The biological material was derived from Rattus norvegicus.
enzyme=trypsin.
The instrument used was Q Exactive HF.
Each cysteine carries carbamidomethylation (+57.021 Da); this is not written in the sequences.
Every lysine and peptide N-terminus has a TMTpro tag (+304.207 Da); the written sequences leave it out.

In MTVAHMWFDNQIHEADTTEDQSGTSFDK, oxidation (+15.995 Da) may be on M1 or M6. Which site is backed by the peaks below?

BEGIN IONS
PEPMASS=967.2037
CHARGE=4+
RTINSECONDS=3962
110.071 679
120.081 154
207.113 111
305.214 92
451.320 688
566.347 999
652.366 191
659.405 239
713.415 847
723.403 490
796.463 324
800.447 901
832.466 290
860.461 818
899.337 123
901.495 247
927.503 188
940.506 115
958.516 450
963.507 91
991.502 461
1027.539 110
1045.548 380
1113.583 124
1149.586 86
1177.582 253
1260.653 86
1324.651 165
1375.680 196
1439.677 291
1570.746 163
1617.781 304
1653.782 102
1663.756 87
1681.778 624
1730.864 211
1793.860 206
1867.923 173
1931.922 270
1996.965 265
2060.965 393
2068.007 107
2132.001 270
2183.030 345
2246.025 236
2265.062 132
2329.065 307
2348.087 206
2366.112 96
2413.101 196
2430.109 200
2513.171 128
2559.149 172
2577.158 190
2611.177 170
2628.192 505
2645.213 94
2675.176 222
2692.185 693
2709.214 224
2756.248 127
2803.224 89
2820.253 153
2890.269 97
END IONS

What is seen for b3 at 652.366, b4 at 723.403 and b5 at 860.461 fits M1 and does not fit M6. Site assignment: M1 (M(+15.99)TVAHMWFDNQIHEADTTEDQSGTSFDK).

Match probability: 0.99
Interpreted peaks:
451.320: y1
566.347: y2
713.415: y3
800.447: y4
901.495: y5
958.516: y6
1045.548: y7
652.366: b3
723.403: b4
860.461: b5
991.502: b6
1177.582: b7
1324.651: b8
1439.677: b9
1681.778: b11
1931.922: b13
2060.965: b14
2132.001: b15
2348.087: b17
940.506: y6-H2O
1027.539: y7-H2O
659.405: b4-CH4SO
796.463: b5-CH4SO
927.503: b6-CH4SO
1113.583: b7-CH4SO
1260.653: b8-CH4SO
1375.680: b9-CH4SO
1617.781: b11-CH4SO
1663.756: b11-H2O
1730.864: b12-CH4SO
1867.923: b13-CH4SO
1996.965: b14-CH4SO
2068.007: b15-CH4SO
2183.030: b16-CH4SO
2675.176: b20-H2O
2803.224: b21-H2O
2890.269: b22-H2O
832.466: a5
963.507: a6
1149.586: a7
1653.782: a11
110.071: immonium H
120.081: immonium F
305.214: intact tag